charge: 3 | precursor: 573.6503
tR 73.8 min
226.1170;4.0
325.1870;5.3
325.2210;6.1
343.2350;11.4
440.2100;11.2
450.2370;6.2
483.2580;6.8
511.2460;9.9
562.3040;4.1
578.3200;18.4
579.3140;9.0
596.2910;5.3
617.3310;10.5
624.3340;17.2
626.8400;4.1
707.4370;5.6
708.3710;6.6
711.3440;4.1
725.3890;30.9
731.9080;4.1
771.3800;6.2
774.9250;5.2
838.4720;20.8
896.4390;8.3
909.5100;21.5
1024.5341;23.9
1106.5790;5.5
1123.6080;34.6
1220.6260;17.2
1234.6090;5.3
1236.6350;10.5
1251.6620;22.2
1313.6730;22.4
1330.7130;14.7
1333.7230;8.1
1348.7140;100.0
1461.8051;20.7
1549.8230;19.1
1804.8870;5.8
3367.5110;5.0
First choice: GLSIPQVDAIFSSTRK
Certainty: 0.99
PTMs: none
Chemical formula: C76H127N21O24
Precursor error: -4.2 ppm
Bond coverage: 10 of 15
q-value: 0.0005
Assigned peaks:
226.1170;4.0 internal PQ
325.1870;5.3 internal PQV
325.2210;6.1 unassigned
343.2350;11.4 unassigned
440.2100;11.2 internal PQVD
450.2370;6.2 unassigned
483.2580;6.8 unassigned
511.2460;9.9 internal PQVDA
562.3040;4.1 y10(2+)
578.3200;18.4 y5
579.3140;9.0 b6-NH3
596.2910;5.3 unassigned
617.3310;10.5 y11-H2O(2+)
624.3340;17.2 internal PQVDAI
626.8400;4.1 unassigned
707.4370;5.6 unassigned
708.3710;6.6 y6-NH3
711.3440;4.1 unassigned
725.3890;30.9 y6
731.9080;4.1 unassigned
771.3800;6.2 unassigned
774.9250;5.2 y14(2+)
838.4720;20.8 y7
896.4390;8.3 unassigned
909.5100;21.5 y8
1024.5341;23.9 y9
1106.5790;5.5 y10-NH3
1123.6080;34.6 y10
1220.6260;17.2 unassigned
1234.6090;5.3 unassigned
1236.6350;10.5 unassigned
1251.6620;22.2 y11
1313.6730;22.4 unassigned
1330.7130;14.7 y12-H2O
1333.7230;8.1 unassigned
1348.7140;100.0 y12
1461.8051;20.7 y13
1549.8230;19.1 unassigned
1804.8870;5.8 unassigned
3367.5110;5.0 unassigned

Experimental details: Digested with trypsin. The peptides were measured on timsTOF Pro.